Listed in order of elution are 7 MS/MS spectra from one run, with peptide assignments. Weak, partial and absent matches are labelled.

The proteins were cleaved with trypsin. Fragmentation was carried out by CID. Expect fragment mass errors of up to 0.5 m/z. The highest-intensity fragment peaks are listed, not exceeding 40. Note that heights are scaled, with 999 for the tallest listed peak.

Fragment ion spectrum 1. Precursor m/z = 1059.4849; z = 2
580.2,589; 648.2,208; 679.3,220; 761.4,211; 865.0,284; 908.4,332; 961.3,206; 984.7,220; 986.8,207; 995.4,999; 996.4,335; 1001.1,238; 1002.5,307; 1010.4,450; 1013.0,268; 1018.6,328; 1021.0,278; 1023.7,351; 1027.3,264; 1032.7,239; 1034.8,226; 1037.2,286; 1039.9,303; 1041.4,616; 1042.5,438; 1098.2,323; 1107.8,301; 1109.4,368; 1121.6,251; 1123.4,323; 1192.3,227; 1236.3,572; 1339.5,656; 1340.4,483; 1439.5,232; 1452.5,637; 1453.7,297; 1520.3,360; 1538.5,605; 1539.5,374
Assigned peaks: y6 580.2; y7 +V 679.3; y9 +ND 908.4; y10 +S 995.4; y12 +QL 1236.3; y13 +C 1339.5; y14 +I 1452.5; y20(2+) 1023.7; b10 1010.4; b11 +L 1123.4; b14 +SND 1439.5; b15 +V 1538.5; b7-18 648.2; b8-18 761.4; b12-18 1192.3; y10 13C 996.4; y13 13C 1340.4; y14 13C 1453.7; b15 13C 1539.5
Top candidate: AADSGTYICQLSNDVGTTSSK
ID confidence: strong
Also possible: none close
Mods: none; Calculated mass: 2116.9583 Da; Cleavages seen: 9 of 20; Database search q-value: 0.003

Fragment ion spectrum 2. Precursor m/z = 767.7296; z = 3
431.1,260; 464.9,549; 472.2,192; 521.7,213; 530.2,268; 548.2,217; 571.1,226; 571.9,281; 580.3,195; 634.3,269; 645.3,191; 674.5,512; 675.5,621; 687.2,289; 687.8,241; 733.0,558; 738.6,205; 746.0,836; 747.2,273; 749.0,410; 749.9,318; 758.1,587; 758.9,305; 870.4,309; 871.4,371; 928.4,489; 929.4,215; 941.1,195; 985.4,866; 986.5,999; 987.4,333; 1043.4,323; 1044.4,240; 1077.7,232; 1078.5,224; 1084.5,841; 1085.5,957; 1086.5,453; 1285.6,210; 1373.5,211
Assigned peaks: y6 645.3; y8 +PW 928.4; y8(2+) 464.9; y9 +D 1043.4; y10(2+) +V 571.9; y17(2+) 941.1; b11(2+) 580.3; b13 +VD 1373.5; b13(2+) 687.2; b10-18(2+) 521.7; y8 13C 929.4; y9 13C 1044.4
Top candidate: ASYVAWGHSTVVDPWGQVLTK
ID confidence: moderate
Also possible: none close

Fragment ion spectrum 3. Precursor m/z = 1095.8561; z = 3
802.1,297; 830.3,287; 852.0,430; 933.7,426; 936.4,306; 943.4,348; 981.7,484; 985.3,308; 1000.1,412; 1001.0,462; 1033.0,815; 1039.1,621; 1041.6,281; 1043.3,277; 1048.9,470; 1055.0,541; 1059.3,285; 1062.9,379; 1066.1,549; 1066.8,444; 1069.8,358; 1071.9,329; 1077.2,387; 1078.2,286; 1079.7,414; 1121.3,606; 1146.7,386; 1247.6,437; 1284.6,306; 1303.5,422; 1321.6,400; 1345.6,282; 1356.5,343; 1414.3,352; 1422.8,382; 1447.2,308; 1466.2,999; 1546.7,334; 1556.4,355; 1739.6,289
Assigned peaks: y12 1303.5; y16(2+) 830.3; y18(2+) +PD 936.4; y20(2+) +HT 1055.0; y25(2+) 1356.5; y29(3+) 1039.1; b16 1739.6; b22(2+) 1121.3; b26(2+) 1321.6
Top candidate: AVLASMDNENMHTPDIGGQGTTSQ[Deamidated]AIQDIIR isolated at M+1
ID confidence: very weak
Also possible: AVLASMDNENMHTPDIGGQGTTSQAIQ[Deamidated]DIIR isolated at M+1 (very weak); AVLASMDNENMHTPDIGGQGTTSQ[Deamidated]AIQ[Deamidated]DIIR (very weak); AVLASMDNENMHTPDIGGQ[Deamidated]GTTSQ[Deamidated]AIQDIIR (very weak)

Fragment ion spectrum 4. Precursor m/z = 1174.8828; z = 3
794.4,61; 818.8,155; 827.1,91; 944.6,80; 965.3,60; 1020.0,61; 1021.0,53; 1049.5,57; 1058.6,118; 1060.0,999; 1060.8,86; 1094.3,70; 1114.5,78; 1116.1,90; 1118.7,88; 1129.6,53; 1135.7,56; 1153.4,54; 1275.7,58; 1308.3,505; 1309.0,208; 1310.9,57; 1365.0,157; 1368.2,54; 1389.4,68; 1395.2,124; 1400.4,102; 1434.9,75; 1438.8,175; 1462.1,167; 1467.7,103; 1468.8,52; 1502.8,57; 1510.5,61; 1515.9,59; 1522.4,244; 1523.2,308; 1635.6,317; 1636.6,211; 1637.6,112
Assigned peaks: y17(2+) 965.3; y23(2+) 1308.3; y24(2+) +L 1365.0; y25(2+) +F 1438.8; y26(2+) +Q 1502.8; y28(3+) +FE 1094.3; b6 794.4; b9 +LPM 1135.7; b17(2+) 1020.0; y13-17 1467.7; y13-17 13C 1468.8
Top candidate: IEFEQFLPMM[Oxidation]QAISN[Deamidated]NKDQGGYEDFVEGLR
ID confidence: very weak
Also possible: IEFEQFLPMM[Oxidation]QAISNN[Deamidated]KDQGGYEDFVEGLR (very weak); IEFEQFLPMM[Oxidation]QAISNNKDQGGYEDFVEGLR isolated at M+1 (very weak); IEFEQFLPM[Oxidation]MQAISNNKDQGGYEDFVEGLR isolated at M+1 (very weak)

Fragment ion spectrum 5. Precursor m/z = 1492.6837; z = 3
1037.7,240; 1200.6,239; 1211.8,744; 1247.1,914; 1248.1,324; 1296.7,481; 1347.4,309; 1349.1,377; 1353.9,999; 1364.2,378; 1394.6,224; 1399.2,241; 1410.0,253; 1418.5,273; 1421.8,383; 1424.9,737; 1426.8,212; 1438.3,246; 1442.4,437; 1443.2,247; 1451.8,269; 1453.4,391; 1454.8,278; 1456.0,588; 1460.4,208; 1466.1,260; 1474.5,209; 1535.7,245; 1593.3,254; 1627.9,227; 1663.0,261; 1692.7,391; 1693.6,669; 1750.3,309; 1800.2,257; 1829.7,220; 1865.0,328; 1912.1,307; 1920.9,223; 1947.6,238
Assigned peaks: y18(2+) 1037.7; y21(2+) +SFN 1211.8; y22(2+) +A 1247.1; y23(2+) +V 1296.7; y24(2+) +N[Deamidated] 1353.9; y30(2+) 1693.6; y32(2+) +TL 1800.2; y32(3+) 1200.6; y33(2+) +E 1865.0; y25-18(2+) 1394.6
Top candidate: TSVSEMLETLSDDDFVN[Deamidated]VASFNSNAQDVSC[Carbamidomethyl]FQHLVQAN[Deamidated]VR
ID confidence: very weak
Also possible: TSVSEMLETLSDDDFVN[Deamidated]VASFNSNAQDVSC[Carbamidomethyl]FQHLVQ[Deamidated]ANVR (very weak); TSVSEMLETLSDDDFVNVASFN[Deamidated]SNAQDVSC[Carbamidomethyl]FQHLVQANVR isolated at M+1 (very weak); TSVSEMLETLSDDDFVN[Deamidated]VASFNSNAQDVSC[Carbamidomethyl]FQ[Deamidated]HLVQANVR (very weak)

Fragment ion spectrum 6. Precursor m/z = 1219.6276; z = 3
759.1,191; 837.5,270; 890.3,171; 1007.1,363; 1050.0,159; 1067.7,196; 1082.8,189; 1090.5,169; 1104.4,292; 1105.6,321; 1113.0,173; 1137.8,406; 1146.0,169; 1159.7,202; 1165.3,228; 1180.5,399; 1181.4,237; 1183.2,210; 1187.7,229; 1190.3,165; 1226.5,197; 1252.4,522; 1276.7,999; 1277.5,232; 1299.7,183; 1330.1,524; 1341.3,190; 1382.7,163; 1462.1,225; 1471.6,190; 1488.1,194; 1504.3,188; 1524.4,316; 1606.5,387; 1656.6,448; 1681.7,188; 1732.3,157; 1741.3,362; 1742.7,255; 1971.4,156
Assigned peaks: y14 1382.7; y26(2+) 1276.7; y27(2+) +Q[Deamidated] 1341.3; y29(2+) +QL 1462.1; b9 1105.6; b15(2+) 837.5; b21(2+) 1137.8; b31(2+) 1606.5; b25-18(2+) 1299.7
Top candidate: MLVDFEQLQ[Deamidated]PGDSVIQNASNSGVGQAVIQIASALR
ID confidence: very weak
Also possible: MLVDFEQLQPGDSVIQNASNSGVGQAVIQIASALR isolated at M+1 (very weak)

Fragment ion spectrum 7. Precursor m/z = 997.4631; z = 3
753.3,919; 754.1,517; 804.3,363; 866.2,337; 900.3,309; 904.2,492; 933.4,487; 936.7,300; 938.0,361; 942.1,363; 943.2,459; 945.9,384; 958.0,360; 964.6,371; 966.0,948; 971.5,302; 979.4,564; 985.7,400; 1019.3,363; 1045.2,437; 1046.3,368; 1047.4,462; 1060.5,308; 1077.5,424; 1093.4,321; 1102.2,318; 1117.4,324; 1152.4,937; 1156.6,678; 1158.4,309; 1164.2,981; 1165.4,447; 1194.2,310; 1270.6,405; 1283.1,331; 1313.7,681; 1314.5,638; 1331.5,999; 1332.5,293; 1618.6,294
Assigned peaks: y6 753.3; y7 +L 866.2; b8 804.3; b9 +E 933.4; b11 +LA 1117.4; b13 +TI 1331.5; b16 +CAL 1618.6; b20(2+) 1019.3; y6 13C 754.1; b13 13C 1332.5
Top candidate: AGQYDGLVELATICALCNDSSLDFNETK
ID confidence: strong
Also possible: none close
Mods: none; Calculated mass: 2989.3685 Da; Cleavages seen: 8 of 27; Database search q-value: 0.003